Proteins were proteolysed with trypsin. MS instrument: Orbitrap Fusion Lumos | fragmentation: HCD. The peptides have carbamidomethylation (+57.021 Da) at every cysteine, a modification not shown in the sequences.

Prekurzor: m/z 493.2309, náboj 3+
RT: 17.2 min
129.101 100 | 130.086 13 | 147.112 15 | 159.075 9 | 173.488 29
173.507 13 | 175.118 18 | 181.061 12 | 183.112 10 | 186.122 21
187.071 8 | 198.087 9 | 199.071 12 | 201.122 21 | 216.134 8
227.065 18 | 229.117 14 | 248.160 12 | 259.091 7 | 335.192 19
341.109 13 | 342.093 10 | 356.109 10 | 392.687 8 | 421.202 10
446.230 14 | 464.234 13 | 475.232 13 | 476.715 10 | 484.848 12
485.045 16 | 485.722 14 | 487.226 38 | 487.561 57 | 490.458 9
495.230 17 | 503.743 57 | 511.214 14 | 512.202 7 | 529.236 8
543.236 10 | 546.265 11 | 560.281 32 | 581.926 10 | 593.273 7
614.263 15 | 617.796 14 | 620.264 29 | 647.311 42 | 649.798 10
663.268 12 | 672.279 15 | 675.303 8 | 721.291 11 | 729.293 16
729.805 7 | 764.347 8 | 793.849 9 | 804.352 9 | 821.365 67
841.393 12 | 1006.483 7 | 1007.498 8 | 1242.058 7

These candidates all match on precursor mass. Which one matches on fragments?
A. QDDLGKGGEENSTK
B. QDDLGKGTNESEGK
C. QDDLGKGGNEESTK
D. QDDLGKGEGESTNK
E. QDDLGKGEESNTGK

Answer: C

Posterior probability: 0.99
Peak assignments:
mz,ion
129.101,y1-H2O
130.086,y1-NH3
147.112,y1
186.122,int(GK)
201.122,int(DL-CO)
227.065,b2-NH3
229.117,int(DL)
248.160,y2
259.091,int(EE)
335.192,y3
341.109,b3-H2O
342.093,b3-NH3
446.230,y4-H2O
464.234,y4
475.232,y9 2+
487.226,precursor-H2O 3+
487.561,precursor-NH3 3+
495.230,y10-NH3 2+
503.743,y10 2+
511.214,b5-H2O
512.202,b5-NH3
529.236,b5
560.281,y11 2+
593.273,y5
617.796,y12 2+
675.303,y13 2+
764.347,y7
804.352,y8-NH3
821.365,y8
1006.483,y10